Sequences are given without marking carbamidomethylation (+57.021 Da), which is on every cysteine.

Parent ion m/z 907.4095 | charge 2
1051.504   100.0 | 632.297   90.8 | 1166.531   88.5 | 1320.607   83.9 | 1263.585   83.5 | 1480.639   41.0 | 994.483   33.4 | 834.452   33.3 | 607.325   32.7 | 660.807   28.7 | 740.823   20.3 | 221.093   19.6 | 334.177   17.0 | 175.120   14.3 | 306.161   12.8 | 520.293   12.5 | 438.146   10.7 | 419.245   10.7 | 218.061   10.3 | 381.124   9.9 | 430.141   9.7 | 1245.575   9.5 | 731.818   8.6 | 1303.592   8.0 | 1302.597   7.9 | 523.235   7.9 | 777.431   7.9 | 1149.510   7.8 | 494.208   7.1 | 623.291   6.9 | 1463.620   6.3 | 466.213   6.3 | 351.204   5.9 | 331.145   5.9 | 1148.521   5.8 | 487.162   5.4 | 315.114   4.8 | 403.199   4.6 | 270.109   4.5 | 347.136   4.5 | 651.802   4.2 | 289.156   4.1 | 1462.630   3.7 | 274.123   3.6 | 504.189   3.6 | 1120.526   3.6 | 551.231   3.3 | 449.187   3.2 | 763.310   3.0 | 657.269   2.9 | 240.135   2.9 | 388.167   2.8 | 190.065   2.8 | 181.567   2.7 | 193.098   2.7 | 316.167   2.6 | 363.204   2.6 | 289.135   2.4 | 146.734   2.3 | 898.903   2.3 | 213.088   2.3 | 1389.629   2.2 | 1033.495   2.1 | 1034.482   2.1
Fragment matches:
- y1+, 175.120
- y2+, 306.161
- y3+, 419.245
- y4+, 520.293
- y5+, 607.325
- y11++, 632.297
- y12+, 1320.607
- y12++, 660.807
- y13+, 1480.639
- y13++, 740.823
- b2+, 221.093
- b3+, 334.177
- b4+, 494.208
- b5+, 551.231
- y2-NH3+, 289.135
- y9-H2O+, 1034.482
- y10-NH3+, 1149.510
- y11-H2O+, 1245.575
- y11-H2O++, 623.291
- y12-H2O+, 1302.597
- y12-NH3+, 1303.592
- y12-H2O++, 651.802
- y13-H2O+, 1462.630
- y13-NH3+, 1463.620
- y13-H2O++, 731.818
- b3-H2O+, 316.167
- a2+, 193.098
- a4+, 466.213
- a5+, 523.235
- p-NH3++, 898.903
- int. CG-CO, 190.065
- int. CG, 218.061
- int. IC, 274.123
- int. CGP, 315.114
- int. GIC, 331.145
- int. GICG, 388.167
Putative IDs:
  YGICGPNGCGK(carb)STLMR (confidence 0.85)
PTMs: carbamylation on K11
Formula: C73H120N24O24S3
Monoisotopic mass: 1812.8069 Da
Error: -1.4 ppm
From protein: Elongation factor 3A (YEF3, P16521)
Protein positions: 459-474
Species: Saccharomyces cerevisiae
Order taken from the database: Y1-G2, P6-K11

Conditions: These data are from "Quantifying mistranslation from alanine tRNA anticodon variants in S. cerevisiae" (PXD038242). Sample from Saccharomyces cerevisiae. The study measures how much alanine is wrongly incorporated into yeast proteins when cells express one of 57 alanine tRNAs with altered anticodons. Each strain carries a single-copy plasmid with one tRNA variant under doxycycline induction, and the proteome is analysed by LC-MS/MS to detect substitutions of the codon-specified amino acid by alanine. Sample details: material: cells; medium: medium lacking leucine and uracil. The proteins had been digested by trypsin. Fragment spectra were generated by HCD and measured on Orbitrap Eclipse.